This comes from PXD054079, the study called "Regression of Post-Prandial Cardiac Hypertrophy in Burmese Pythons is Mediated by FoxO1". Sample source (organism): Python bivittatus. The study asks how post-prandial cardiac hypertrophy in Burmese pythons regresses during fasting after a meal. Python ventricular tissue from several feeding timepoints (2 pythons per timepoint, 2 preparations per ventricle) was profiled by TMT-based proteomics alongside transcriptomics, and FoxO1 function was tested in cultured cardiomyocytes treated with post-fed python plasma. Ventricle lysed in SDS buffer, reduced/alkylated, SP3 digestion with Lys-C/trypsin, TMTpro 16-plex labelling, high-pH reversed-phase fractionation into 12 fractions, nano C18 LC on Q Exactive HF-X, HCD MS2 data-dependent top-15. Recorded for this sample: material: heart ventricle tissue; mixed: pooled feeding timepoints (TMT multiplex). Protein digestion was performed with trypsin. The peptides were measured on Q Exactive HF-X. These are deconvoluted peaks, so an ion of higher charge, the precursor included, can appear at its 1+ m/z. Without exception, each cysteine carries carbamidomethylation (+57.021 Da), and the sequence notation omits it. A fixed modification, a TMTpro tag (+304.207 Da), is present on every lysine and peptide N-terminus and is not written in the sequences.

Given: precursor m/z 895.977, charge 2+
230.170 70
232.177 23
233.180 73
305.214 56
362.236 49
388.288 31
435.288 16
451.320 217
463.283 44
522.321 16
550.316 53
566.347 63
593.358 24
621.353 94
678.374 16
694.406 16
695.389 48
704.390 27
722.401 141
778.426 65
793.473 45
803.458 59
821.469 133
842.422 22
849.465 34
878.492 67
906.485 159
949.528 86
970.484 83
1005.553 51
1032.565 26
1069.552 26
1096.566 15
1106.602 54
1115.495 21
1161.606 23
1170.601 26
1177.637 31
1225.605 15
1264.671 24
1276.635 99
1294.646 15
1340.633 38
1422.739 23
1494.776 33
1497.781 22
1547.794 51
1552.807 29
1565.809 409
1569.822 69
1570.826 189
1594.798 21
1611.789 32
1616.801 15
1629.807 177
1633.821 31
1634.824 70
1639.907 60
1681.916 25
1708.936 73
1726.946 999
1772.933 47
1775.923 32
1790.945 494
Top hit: GTSATVGAM(+15.99)EDK
Est. probability: 99%
Matched intensity: 49%; Backbone bonds with an ion: 11 of 11; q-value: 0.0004; Protein match: Testin (TES, A0A9F2R0M0); Taxon: Python bivittatus; Order taken from the database: none
Ion assignments:
230.170 70 none
232.177 23 none
233.180 73 none
305.214 56 intact tag
362.236 49 b1
388.288 31 none
435.288 16 a2
451.320 217 y1
463.283 44 b2
522.321 16 a3
550.316 53 b3
566.347 63 y2
593.358 24 a4
621.353 94 b4
678.374 16 none
694.406 16 a5
695.389 48 y3
704.390 27 b5-H2O
722.401 141 b5
778.426 65 y4-CH4SO
793.473 45 a6
803.458 59 b6-H2O
821.469 133 b6
842.422 22 y4
849.465 34 y5-CH4SO
878.492 67 b7
906.485 159 y6-CH4SO
949.528 86 b8
970.484 83 y6
1005.553 51 y7-CH4SO
1032.565 26 b9-CH4SO
1069.552 26 y7
1096.566 15 b9
1106.602 54 y8-CH4SO
1115.495 21 none
1161.606 23 b10-CH4SO
1170.601 26 y8
1177.637 31 y9-CH4SO
1225.605 15 b10
1264.671 24 y10-CH4SO
1276.635 99 b11-CH4SO
1294.646 15 none
1340.633 38 b11
1422.739 23 none
1494.776 33 none
1497.781 22 none
1547.794 51 none
1552.807 29 none
1565.809 409 none
1569.822 69 none
1570.826 189 none
1594.798 21 none
1611.789 32 none
1616.801 15 none
1629.807 177 none
1633.821 31 none
1634.824 70 none
1639.907 60 none
1681.916 25 none
1708.936 73 none
1726.946 999 none
1772.933 47 none
1775.923 32 none
1790.945 494 prec